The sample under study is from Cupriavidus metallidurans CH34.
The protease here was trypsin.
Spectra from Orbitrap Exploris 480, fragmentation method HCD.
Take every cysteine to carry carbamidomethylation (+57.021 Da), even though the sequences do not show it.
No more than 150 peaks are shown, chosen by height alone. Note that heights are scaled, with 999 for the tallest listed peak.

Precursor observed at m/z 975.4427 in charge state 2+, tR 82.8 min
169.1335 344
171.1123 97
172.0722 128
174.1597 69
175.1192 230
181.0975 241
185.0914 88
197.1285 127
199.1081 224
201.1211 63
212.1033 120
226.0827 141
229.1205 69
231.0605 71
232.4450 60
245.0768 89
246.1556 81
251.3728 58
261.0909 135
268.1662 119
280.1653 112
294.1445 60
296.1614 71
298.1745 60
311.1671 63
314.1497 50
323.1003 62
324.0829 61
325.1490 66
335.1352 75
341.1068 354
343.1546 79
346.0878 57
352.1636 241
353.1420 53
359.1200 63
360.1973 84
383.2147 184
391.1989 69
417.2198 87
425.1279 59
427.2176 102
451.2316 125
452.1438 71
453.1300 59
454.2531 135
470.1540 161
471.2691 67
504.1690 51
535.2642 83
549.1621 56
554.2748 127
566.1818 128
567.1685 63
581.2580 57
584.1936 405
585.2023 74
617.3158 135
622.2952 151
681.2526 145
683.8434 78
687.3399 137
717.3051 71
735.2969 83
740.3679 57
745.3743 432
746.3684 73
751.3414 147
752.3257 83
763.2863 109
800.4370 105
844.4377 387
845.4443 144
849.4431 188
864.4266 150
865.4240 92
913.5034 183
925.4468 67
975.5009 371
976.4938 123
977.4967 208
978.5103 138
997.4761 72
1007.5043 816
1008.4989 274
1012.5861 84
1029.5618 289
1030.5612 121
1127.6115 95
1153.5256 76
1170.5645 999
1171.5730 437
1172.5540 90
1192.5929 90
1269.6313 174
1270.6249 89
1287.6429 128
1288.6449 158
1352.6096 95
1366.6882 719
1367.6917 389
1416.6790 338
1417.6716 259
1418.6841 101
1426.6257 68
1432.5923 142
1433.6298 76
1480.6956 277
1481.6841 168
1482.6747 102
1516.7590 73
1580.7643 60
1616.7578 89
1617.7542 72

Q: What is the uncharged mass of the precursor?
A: 1948.871 Da = 2 × (m/z − 1.00728).

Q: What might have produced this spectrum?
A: (-17.03)-QNDENPVYYVQYAHAR, probability 99%

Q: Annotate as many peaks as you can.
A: 1170.5645 (y9) | 1007.5043 (y8) | 1366.6882 (y11) | 1171.5730 (y9 13C) | 745.3743 (y6) | 584.1936 (b5) | 1367.6917 (y11 13C) | 844.4377 (y7) | 341.1068 (b3) | 169.1335 (internal PV-CO) | 1008.4989 (y8 13C) | 175.1192 (y1) | 383.2147 (y3) | 1269.6313 (y10) | 470.1540 (b4) | 681.2526 (b6) | 845.4443 (y7 13C) | 226.0827 (b2) | 454.2531 (y4) | 617.3158 (y5) | 566.1818 (b5-H2O) | 197.1285 (internal PV) | 212.1033 (internal NP) | 763.2863 (b7-NH3) | 245.0768 (internal DE) | 1270.6249 (y10 13C) | 246.1556 (y2) | 683.8434 (y11 2+) | 1153.5256 (y9-NH3) | 585.2023 (b5 13C) | 452.1438 (b4-H2O) | 391.1989 (internal YVQ) | 567.1685 (b5-NH3) | 359.1200 (internal NDE) | 323.1003 (b3-H2O) | 324.0829 (b3-NH3) | 453.1300 (b4-NH3)

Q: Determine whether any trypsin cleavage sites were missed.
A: Missed sites: 0.

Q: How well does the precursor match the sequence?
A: Theoretical m/z 975.4425; mass error +0.2 ppm.